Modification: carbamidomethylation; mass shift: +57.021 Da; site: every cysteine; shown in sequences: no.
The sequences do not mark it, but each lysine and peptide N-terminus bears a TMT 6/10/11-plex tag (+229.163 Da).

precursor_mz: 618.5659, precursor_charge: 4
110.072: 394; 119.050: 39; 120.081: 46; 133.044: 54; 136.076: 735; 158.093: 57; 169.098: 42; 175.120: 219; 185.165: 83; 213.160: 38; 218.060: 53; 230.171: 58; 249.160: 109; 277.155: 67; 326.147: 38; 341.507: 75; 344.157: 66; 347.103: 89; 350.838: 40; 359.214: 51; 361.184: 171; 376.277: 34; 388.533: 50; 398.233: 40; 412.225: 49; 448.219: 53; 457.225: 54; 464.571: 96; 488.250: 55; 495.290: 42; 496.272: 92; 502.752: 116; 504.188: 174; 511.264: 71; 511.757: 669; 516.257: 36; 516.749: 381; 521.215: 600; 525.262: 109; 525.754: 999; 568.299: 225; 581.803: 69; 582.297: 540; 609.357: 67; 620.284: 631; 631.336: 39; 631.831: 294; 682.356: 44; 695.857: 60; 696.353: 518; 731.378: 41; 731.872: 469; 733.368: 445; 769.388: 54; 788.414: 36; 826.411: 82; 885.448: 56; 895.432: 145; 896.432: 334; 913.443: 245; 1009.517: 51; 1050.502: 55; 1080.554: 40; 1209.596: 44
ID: Q[+0.9840]HLCGSHLVEALYLVCGER, 99%
Modified residues: deamidation on Q1
Chemical formula: C104[13C]4H172N29[15N]O32S2
Calculated monoisotopic mass: 2470.2300 Da
Precursor error: +1.8 ppm
Intensity explained: 83%
Backbone bonds with an ion: 17 of 18
From protein: Insulin-2 (Ins2, P01326)
Location: 28-46
Observed mass: 2470.234 Da
Residues whose order the peaks leave open: G17-E18
What each peak is:
mz,ion
110.072,immonium H
133.044,immonium C(cam)
136.076,immonium Y
158.093,y1-NH3
175.120,y1
185.165,int(LV-CO)
213.160,int(LV)
218.060,int(CG)
230.171,intact tag
249.160,int(LY-CO)
277.155,int(LY)
344.157,y3-NH3
347.103,int(CGE)
350.838,b7 3+
359.214,b1
361.184,y3
388.533,b8 3+
448.219,b6-H2O 2+
457.225,b6 2+
464.571,b10 3+
488.250,b11 3+
496.272,b2
504.188,y4-NH3
516.749,b7-H2O 2+
521.215,y4
525.754,b7 2+
582.297,b8 2+
609.357,b3
620.284,y5
631.831,b9 2+
696.353,b10 2+
731.872,b11 2+
733.368,y6
769.388,b4
788.414,b12 2+
826.411,b5
885.448,a6
895.432,b6-H2O
896.432,y7
913.443,b6
1009.517,y8
1050.502,b7
1080.554,y9
1209.596,y10

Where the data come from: The sample derives from Mus musculus. Sample details: strain: C57BL/6J; material: pancreatic islets.